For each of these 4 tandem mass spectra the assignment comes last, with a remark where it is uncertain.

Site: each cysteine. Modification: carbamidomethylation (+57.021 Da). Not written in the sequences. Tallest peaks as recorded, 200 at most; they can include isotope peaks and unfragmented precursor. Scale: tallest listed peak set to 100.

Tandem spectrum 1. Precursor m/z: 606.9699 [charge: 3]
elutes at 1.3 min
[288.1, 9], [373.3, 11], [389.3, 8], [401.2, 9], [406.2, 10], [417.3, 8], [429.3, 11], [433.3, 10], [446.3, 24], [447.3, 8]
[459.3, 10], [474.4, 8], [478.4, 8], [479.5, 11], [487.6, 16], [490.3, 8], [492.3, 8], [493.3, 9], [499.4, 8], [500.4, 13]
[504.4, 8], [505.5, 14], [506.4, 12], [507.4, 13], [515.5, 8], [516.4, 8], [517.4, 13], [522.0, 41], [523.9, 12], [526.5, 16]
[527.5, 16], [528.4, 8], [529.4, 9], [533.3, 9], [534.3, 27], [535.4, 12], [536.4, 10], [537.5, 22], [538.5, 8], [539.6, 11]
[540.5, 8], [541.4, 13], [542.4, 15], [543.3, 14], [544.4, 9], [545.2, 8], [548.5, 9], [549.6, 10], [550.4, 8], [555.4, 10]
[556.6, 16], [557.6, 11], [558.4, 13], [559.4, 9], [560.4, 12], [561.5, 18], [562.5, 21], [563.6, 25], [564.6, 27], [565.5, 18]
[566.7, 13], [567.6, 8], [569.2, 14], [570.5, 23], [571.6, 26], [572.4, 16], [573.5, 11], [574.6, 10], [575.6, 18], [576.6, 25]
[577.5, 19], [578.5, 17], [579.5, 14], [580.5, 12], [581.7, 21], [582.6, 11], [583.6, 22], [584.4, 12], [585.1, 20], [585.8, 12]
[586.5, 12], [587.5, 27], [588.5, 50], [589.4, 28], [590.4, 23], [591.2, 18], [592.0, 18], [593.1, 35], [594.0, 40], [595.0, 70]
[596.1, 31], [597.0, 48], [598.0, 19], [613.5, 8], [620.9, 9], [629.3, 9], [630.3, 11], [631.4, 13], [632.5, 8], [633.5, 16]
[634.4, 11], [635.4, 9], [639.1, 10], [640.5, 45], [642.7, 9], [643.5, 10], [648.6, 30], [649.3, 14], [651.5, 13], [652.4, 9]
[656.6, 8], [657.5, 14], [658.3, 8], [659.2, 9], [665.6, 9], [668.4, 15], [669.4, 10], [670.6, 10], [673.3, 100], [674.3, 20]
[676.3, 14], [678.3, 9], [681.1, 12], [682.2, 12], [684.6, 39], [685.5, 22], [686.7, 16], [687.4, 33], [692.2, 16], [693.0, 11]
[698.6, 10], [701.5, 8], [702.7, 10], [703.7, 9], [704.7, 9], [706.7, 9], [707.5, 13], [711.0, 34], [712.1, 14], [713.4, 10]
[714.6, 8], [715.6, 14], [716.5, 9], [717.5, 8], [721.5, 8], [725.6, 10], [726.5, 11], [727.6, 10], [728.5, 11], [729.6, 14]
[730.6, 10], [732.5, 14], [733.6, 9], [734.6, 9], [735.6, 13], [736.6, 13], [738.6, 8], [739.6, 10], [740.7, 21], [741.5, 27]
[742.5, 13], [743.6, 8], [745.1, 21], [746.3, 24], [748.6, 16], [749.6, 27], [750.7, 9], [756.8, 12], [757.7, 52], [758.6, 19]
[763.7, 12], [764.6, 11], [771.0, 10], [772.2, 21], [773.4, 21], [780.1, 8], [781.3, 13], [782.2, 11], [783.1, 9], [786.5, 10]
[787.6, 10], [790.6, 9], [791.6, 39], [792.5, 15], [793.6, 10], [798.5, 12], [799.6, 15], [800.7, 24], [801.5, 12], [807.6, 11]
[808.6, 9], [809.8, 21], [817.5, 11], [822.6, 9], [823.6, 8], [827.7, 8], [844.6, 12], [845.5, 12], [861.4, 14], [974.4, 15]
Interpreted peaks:
389.3  y3 +ITR
446.3  y4 +G
517.4  y5 +A
631.4  y6 +N
746.3  y7 +N[+0.9840]
594.0  y11^2+
534.3  b5
861.4  b8 +VDI
974.4  b9 +L
595.0  b11^2+ +VN[+0.9840]
687.4  b13^2+ +NA
499.4  y5-H2O
613.5  y6-H2O
447.3  y4 isotope
535.4  b5 isotope
Ranked matches:
  AEFGEVDILVN[+0.9840]NAGITR - 0.55
  another sequence or form - 0.45

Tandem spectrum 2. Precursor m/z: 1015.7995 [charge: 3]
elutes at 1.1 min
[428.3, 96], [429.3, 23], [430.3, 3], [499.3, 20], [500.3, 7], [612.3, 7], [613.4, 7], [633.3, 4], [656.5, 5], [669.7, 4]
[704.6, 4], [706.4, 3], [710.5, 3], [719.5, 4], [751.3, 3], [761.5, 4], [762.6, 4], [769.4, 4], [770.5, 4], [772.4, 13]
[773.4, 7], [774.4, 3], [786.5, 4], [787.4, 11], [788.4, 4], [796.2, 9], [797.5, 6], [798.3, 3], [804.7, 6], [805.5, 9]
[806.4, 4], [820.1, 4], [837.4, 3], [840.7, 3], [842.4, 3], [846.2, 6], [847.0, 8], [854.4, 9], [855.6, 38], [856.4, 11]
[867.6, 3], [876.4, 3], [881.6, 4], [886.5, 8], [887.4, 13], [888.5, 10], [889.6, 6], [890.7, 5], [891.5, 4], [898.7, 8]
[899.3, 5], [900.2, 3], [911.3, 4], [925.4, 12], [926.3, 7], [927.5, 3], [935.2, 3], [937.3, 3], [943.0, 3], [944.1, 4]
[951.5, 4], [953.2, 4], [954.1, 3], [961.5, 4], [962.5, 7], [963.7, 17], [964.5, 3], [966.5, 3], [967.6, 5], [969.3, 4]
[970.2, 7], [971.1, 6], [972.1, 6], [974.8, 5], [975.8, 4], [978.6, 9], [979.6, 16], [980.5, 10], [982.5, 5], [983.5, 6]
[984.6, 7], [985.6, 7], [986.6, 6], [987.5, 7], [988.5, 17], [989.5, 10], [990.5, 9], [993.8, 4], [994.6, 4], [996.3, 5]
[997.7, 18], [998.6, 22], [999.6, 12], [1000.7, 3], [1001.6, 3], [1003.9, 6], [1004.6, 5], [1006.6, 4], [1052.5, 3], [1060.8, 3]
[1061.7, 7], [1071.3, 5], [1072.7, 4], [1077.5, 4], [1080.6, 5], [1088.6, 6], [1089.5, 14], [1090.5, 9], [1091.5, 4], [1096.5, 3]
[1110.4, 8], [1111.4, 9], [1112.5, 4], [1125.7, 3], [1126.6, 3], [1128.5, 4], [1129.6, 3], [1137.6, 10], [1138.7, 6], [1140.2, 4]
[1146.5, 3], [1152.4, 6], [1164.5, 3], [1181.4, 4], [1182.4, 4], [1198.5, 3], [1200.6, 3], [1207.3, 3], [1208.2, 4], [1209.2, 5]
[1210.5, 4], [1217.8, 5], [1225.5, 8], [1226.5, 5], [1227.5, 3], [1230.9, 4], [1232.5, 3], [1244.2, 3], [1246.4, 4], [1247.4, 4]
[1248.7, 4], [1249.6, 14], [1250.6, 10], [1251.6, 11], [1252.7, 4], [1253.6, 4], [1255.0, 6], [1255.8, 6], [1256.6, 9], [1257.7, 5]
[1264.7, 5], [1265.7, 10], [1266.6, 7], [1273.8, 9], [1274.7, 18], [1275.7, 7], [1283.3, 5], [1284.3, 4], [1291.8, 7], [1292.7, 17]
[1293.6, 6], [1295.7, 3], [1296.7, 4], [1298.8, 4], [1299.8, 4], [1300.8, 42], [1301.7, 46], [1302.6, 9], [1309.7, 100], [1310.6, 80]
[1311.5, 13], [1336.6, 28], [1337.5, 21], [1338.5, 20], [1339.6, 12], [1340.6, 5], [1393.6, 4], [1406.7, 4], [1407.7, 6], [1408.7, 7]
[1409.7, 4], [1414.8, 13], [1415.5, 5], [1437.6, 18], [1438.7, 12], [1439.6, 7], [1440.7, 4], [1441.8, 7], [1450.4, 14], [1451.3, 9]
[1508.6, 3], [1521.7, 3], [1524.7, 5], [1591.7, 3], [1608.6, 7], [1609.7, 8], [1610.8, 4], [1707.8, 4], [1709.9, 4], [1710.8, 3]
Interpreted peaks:
428.3  y4
499.3  y5 +A
612.3  y6 +L
772.4  y7 +C
887.4  y8 +N[+0.9840]
988.5  y9 +T
1089.5  y10 +T
1249.6  y11 +C
1336.6  y12 +S
1407.7  y13 +A
1521.7  y14 +N
1608.6  y15 +S
1707.8  y16 +V
854.4  y16^2+
633.3  b6
796.2  b7 +Y
925.4  b8 +E
1110.4  b10 +GQ
1225.5  b11 +D
1437.6  b13 +IV
1524.7  b14 +S
855.6  b16^2+ +NA
1137.6  b21^2+
1309.7  b24^2+ +CLA
1414.8  b26^2+ +PL
1300.8  b24-H2O^2+
1450.4  b27^2+ or y26-H2O^2+
429.3  y4 isotope
500.3  y5 isotope
773.4  y7 isotope
926.3  b8 isotope
989.5  y9 isotope
1090.5  y10 isotope
1226.5  b11 isotope
1250.6  y11 isotope
1337.5  y12 isotope
1438.7  b13 isotope
1609.7  y15 isotope
Ranked matches:
  GANFDKYEGQDIVSNASCTTN[+0.9840]CLAPLAK - 0.98

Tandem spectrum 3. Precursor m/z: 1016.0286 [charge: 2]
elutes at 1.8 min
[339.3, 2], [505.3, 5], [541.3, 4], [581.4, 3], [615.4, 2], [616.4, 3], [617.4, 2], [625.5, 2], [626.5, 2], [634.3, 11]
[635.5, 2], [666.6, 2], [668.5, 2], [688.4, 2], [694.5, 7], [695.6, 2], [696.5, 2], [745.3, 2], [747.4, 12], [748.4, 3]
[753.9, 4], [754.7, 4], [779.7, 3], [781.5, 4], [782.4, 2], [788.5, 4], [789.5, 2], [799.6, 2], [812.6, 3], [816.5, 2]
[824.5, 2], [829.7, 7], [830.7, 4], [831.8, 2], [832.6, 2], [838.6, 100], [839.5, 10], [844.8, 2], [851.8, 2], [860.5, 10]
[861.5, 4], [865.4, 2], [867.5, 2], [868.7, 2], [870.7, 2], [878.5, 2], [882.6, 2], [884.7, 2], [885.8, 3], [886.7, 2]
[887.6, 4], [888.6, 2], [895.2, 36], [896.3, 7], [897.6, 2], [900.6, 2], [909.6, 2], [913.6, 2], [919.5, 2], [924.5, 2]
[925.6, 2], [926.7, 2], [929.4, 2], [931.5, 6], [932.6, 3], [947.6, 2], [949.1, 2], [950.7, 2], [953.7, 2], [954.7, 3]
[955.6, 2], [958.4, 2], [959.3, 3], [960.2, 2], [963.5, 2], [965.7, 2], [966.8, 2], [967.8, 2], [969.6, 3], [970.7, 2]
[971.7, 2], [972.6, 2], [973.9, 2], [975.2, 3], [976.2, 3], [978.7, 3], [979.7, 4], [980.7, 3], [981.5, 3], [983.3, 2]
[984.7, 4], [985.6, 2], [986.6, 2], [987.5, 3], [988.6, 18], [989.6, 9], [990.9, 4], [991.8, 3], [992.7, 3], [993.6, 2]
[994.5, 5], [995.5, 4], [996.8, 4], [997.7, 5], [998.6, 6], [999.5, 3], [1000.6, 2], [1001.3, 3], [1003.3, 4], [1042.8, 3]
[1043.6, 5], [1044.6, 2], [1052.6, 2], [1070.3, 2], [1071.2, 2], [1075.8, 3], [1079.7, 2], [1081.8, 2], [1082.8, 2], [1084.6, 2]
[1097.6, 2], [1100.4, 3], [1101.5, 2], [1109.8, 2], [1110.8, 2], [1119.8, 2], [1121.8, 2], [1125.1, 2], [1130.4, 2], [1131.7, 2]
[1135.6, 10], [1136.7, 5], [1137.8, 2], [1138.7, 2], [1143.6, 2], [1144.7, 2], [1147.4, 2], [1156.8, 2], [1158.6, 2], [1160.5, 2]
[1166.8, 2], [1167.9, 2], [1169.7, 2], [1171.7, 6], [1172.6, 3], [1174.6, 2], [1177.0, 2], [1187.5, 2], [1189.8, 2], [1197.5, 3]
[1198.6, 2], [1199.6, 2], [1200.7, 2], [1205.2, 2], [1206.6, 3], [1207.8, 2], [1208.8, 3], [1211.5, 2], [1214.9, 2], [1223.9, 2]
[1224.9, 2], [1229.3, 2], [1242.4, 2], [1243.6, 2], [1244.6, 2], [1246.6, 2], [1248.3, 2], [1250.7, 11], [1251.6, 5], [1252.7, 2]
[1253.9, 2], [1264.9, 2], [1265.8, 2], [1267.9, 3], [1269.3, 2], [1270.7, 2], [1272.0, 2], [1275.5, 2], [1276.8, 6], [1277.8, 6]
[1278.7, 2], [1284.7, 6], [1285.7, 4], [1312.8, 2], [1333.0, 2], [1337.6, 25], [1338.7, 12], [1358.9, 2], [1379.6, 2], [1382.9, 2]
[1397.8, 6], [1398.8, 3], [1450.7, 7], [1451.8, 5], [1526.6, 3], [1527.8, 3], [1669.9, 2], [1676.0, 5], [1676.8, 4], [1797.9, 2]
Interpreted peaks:
505.3  y4
634.3  y5 +E
747.4  y6 +L
860.5  y7 +L
931.5  y8 +A
988.6  y9 +G
1135.6  y10 +F
1250.7  y11 +D
1337.6  y12 +S
1450.7  y13 +L
1676.0  y15 +PQ
838.6  y15^2+
895.2  y16^2+ +L
581.4  b5
694.5  b6 +L
781.5  b7 +S
1043.6  b9 +DF
1171.7  b11 +GA
1284.7  b12 +L
1397.8  b13 +L
635.5  y5 isotope
695.6  b6 isotope
748.4  y6 isotope
782.4  b7 isotope
861.5  y7 isotope
932.6  y8 isotope
989.6  y9 isotope
1044.6  b9 isotope
1136.7  y10 isotope
1172.6  b11 isotope
1251.6  y11 isotope
1285.7  b12 isotope
1338.7  y12 isotope
1398.8  b13 isotope
1451.8  y13 isotope
1676.8  y15 isotope
Ranked matches:
  LELPQLSDFGALLEE[+14.0157]QSK - 0.80
  another sequence or form - 0.20

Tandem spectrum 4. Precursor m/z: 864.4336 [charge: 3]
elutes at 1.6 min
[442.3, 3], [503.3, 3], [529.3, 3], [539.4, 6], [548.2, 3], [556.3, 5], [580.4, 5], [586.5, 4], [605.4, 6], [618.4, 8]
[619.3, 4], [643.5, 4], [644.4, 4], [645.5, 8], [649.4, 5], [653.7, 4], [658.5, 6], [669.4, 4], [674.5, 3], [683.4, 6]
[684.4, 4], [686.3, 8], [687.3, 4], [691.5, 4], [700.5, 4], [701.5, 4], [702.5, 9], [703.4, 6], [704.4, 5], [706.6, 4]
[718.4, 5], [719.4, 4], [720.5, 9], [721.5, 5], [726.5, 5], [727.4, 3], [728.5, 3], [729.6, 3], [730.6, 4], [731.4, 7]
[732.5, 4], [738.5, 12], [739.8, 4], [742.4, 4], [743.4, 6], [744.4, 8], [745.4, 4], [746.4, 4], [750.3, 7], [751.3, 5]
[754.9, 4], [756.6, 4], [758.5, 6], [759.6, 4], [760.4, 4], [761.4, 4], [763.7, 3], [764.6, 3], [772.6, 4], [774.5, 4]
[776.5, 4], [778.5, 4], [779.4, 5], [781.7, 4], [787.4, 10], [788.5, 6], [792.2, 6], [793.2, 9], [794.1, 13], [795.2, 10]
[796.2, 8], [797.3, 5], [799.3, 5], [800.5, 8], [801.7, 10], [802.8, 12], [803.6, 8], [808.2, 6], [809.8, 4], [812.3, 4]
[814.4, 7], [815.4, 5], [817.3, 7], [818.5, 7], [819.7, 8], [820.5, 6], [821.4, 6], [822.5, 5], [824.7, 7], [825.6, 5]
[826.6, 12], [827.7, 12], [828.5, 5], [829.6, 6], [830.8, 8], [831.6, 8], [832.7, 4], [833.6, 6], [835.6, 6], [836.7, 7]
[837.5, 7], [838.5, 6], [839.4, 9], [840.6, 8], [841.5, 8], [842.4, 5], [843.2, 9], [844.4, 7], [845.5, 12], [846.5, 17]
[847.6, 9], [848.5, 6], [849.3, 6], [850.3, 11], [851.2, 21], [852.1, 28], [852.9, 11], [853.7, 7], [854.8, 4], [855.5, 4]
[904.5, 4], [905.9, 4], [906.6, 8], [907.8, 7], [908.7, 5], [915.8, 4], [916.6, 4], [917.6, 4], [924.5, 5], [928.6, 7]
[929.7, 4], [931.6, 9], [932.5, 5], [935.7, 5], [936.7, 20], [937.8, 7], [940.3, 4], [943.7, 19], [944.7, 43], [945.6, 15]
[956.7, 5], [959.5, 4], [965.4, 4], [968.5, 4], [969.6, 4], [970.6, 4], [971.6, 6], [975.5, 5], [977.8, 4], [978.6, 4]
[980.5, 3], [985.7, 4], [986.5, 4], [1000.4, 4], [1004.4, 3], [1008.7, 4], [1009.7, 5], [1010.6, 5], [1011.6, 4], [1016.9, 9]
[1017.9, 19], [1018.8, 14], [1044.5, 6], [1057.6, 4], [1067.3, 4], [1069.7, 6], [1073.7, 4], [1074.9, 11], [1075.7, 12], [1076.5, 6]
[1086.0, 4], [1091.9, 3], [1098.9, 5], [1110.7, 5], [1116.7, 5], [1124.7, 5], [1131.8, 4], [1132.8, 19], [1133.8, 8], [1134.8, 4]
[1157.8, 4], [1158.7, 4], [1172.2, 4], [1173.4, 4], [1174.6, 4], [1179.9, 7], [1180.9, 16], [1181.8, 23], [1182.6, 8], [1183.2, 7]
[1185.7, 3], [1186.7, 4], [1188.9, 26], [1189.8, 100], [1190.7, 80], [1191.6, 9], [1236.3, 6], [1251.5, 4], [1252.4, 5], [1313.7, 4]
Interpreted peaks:
720.5  y7
1057.6  y10 +TVH
738.5  y14^2+
802.8  y15^2+ +E
944.7  y18^2+ +GII
1075.7  y20^2+ +N[+0.9840]F
1189.8  y22^2+ +ND
442.3  b4
936.7  b17^2+
839.4  y8-H2O
721.5  y7 isotope
Ranked matches:
  VINDN[+0.9840]FGIIEGLM[+15.9949]TTVHATTATQK - 0.50
  VIN[+0.9840]DNFGIIEGLM[+15.9949]TTVHATTATQK - 0.30
  another sequence or form - 0.20

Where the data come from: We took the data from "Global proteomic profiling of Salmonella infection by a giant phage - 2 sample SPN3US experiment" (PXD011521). The study profiles the proteome of Salmonella enterica serovar Typhimurium cells infected with the giant phage SPN3US. It compares them with an uninfected culture at 20 minutes post infection. Each sample's gel lane was cut into six slices that were analysed separately. Peptides were produced with trypsin as the protease. The instrument was LTQ Orbitrap Velos. The fragment scans are low resolution (about ±0.5 m/z).